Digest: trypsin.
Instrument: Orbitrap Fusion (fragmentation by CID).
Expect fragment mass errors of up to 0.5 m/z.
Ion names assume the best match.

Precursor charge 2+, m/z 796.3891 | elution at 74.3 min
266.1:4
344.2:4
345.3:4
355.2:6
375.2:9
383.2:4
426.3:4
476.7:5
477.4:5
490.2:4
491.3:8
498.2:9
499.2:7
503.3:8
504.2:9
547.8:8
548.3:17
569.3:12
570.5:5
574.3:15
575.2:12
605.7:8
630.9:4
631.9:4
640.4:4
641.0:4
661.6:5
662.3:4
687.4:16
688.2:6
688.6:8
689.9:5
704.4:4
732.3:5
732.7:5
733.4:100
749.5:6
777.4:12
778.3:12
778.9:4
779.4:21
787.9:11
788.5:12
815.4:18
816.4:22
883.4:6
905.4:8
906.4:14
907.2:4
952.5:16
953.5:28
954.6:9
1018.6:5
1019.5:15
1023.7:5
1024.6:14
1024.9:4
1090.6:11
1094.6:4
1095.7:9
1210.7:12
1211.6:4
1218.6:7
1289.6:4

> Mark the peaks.
y3 = 375.2, y4 = 503.3, y5 = 574.3, y6 = 687.4, y7 = 815.4, y8 = 952.5, y8^2 = 476.7, y10 = 1094.6, y10^2 = 548.3, b4 = 383.2, b5 = 498.2, b6 = 569.3, b7 = 640.4, b8 = 777.4, b9 = 905.4, b10 = 1018.6, b3-H2O = 266.1, a4 = 355.2

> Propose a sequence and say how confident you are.
#1 [Gln->pyro-Glu]-QTAVDAAHQLAQAER, probability 0.99

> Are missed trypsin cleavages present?
It has none.